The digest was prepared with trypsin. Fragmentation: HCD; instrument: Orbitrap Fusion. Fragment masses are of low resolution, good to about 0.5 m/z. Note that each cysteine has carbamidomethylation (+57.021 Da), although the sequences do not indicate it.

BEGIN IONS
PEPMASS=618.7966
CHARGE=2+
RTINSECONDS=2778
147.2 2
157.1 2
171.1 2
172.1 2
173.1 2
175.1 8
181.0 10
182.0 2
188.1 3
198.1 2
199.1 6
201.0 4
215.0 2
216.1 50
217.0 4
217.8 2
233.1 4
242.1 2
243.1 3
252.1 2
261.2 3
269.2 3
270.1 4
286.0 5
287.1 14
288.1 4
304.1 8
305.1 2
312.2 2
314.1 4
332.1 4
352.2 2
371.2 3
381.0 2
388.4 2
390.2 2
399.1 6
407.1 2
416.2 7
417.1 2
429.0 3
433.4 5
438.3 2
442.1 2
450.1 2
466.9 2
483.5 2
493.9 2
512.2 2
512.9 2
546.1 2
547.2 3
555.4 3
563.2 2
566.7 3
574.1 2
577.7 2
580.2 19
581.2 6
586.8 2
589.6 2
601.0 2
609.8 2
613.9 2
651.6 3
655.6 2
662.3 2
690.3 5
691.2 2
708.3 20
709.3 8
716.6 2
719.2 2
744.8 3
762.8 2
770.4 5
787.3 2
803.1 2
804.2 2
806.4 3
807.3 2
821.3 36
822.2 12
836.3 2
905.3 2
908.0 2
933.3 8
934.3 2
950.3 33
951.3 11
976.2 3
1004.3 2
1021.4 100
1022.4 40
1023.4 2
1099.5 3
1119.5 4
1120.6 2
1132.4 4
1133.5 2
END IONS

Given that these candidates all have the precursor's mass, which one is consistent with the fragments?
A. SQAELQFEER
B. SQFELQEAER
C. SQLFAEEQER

Option A.

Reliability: 0.99
Fragment annotation: 175.1 is y1, 188.1 is a2, 199.1 is b2-NH3, 216.1 is b2, 269.2 is b3-H2O, 270.1 is b3-NH3, 286.0 is y2-H2O, 287.1 is b3, 304.1 is y2, 399.1 is b4-NH3, 512.2 is b5-NH3, 580.2 is y4, 581.2 is y4 isotope, 609.8 is p-H2O++, 690.3 is y5-H2O, 708.3 is y5, 709.3 is y5 isotope, 787.3 is b7-NH3, 821.3 is y6, 822.2 is y6 isotope, 950.3 is y7, 951.3 is y7 isotope, 1021.4 is y8, 1022.4 is y8 isotope, 1132.4 is y9-NH3, 1133.5 is y9-NH3 isotope